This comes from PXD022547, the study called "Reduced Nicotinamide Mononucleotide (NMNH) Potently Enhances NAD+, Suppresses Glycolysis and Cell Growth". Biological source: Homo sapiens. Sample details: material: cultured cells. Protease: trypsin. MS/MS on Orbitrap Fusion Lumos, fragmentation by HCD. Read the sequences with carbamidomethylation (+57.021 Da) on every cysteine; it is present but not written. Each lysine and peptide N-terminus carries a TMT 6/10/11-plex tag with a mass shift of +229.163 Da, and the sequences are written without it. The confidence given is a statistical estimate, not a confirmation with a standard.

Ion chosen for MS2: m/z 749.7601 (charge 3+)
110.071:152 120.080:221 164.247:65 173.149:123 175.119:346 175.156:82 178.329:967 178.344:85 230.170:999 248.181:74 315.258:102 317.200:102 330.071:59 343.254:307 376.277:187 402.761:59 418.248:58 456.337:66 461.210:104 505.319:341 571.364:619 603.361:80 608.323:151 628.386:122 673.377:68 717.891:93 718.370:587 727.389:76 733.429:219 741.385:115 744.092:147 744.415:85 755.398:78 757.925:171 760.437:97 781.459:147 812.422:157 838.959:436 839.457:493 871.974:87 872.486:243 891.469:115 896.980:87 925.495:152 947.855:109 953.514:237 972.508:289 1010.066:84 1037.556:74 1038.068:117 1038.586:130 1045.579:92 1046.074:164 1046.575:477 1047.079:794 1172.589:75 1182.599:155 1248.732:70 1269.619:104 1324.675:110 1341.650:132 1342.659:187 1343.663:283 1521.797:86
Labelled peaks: 376.277 y(1)+ +K, 505.319 y(2)+ +E, 733.429 y(4)+ +LD, 603.361 y(6)++ +KD, 838.959 y(11)++, 343.254 b(1)+ +L, 456.337 b(2)+ +L, 571.364 b(3)+ +D, 628.386 b(4)+ +G, 757.925 b(10)++, 871.974 b(12)++ +LD, 315.258 a(1)+, 744.092 precursor-NH3+++, 230.170 tag ion, 839.457 y(11)++ iso1
Top candidate: LLDGPSTEKDLDEK
P(correct): 0.99
Modified residues: only the fixed ones
Chemical formula: C90[13C]12H170N19[15N]3O33
Calculated monoisotopic mass: 2246.2614 Da
Precursor error: -1.3 ppm
Bond coverage: 8 of 13
From protein: Transcription elongation factor A protein 1 (TCEA1, P23193)
Residues: 76-89
Taxon: Homo sapiens
Observed mass: 2246.258 Da
Apparently also in the isolation window: SYQFGIIGNDR [z=2] - 175.119 y(1)+, 461.210 y(4)+, 608.323 b(3)+, 891.469 y(8)+, 925.495 b(6)+, 1038.586 b(7)+, 1324.675 b(10)+